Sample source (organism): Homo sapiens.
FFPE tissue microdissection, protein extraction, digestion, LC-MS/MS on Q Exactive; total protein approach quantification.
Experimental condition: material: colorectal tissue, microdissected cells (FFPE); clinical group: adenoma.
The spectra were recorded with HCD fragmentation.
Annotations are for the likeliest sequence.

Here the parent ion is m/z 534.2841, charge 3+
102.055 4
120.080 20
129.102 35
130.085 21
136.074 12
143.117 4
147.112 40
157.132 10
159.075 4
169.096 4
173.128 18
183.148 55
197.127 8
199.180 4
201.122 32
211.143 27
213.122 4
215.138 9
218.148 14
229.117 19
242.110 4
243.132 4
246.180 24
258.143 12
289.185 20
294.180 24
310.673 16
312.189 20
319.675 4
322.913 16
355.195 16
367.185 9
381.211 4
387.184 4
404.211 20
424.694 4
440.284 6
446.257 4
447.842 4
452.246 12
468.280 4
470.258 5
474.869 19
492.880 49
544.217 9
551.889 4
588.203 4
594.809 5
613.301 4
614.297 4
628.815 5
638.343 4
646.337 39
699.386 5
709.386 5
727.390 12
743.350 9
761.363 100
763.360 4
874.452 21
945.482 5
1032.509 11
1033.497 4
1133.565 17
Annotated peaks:
m/z 147.112: y1 +K
m/z 218.148: y2 +A
m/z 289.185: y3 +A
m/z 404.211: y4 +D
m/z 646.337: y6 +LE
m/z 761.363: y7 +D
m/z 874.452: y8 +I
m/z 945.482: y9 +A
m/z 1032.509: y10 +S
m/z 1133.565: y11 +T
m/z 258.143: b3 +SGL
m/z 355.195: b4 +P
m/z 468.280: b5 +I
m/z 727.390: b8 +TSA
m/z 129.102: y1-18
m/z 130.085: y1-17
m/z 201.122: y2-17
m/z 387.184: y4-17
m/z 743.350: y7-18
m/z 638.343: b7-18
m/z 709.386: b8-18
m/z 440.284: a5
m/z 159.075: internal SA
m/z 183.148: internal LP-28
m/z 197.127: internal IT-18
m/z 211.143: internal LP
m/z 215.138: internal IT
m/z 229.117: internal ID
m/z 243.132: internal LE
m/z 294.180: internal PIT-18
m/z 312.189: internal PIT
m/z 470.258: internal PITSA
m/z 102.055: imm E
Peptide call: SGLPITSAIDLEDAAK, almost certain, 99%
Modified residues: none
Formula: C69H117N17O26
Error: -3.2 ppm
Bond coverage: 12 of 15
From protein: Succinate--CoA ligase [GDP-forming] subunit beta, mitochondrial (SUCLG2, Q96I99)
Location: 408-423
Residues whose order the peaks leave open: S1-L3, L11-E12